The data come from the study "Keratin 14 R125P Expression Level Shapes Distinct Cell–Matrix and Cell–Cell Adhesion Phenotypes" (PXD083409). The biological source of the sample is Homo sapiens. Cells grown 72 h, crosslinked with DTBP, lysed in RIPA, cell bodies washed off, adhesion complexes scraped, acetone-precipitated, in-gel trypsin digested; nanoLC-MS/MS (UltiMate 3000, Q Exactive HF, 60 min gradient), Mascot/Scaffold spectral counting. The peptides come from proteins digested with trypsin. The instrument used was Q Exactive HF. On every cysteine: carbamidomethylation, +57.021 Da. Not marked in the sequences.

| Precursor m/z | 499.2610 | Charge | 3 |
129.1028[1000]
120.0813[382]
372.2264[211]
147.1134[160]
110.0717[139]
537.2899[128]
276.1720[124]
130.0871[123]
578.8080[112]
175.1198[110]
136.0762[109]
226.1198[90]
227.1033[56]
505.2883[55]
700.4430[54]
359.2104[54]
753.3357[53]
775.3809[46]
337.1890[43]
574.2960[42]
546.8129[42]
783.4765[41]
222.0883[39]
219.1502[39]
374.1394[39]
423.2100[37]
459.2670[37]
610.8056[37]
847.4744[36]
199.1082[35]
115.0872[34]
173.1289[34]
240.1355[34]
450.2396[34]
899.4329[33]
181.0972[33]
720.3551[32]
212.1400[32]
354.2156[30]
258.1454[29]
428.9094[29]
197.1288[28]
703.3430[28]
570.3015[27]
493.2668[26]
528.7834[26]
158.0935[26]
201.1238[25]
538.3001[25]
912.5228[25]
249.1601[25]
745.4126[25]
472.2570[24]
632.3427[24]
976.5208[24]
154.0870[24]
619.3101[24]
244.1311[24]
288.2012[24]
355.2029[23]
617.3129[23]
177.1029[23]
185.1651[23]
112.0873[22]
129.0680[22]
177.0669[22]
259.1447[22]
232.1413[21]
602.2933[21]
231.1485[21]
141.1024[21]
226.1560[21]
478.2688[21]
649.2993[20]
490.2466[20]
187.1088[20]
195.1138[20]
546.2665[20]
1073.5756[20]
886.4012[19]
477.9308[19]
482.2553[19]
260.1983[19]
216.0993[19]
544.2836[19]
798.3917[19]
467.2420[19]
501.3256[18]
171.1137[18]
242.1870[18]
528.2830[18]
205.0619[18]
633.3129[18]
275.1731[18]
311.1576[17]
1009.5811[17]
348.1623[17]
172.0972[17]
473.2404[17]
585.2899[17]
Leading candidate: FKM[Oxidation]PEM[Oxidation]SIKPQK
Probability correct: 99%
Formula: C66H110N16O19S2 | Calculated monoisotopic mass: 1494.7575 Da | Matched intensity: 58% | Bonds covered: 9 of 11 | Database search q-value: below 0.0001 | Protein match: Neuroblast differentiation-associated protein AHNAK (AHNAK, Q09666) | Position in protein: 1439-1450 | Protein's organism: Homo sapiens
Interpreted peaks: 147.1134 = y1, 275.1731 = y2, 372.2264 = y3, 700.4430 = y6, 847.4744 = y7, 976.5208 = y8, 1073.5756 = y9, 537.2899 = y9(2+), 610.8056 = y10(2+), 450.2396 = y11(3+), 276.1720 = b2, 423.2100 = b3, 649.2993 = b5, 129.1028 = y1-18, 130.0871 = y1-17, 258.1454 = y2-17, 354.2156 = y3-18, 355.2029 = y3-17, 783.4765 = y7-64, 912.5228 = y8-64, 505.2883 = y9-64(2+), 528.2830 = y9-18(2+), 528.7834 = y9-17(2+), 578.8080 = y10-64(2+), 259.1447 = b2-17, 359.2104 = b3-64, 477.9308 = precursor-64(3+), 348.1623 = int M[Oxidation]SI, 374.1394 = int M[Oxidation]PE, 120.0813 = imm. F, 478.2688 = precursor-64(3+) M+1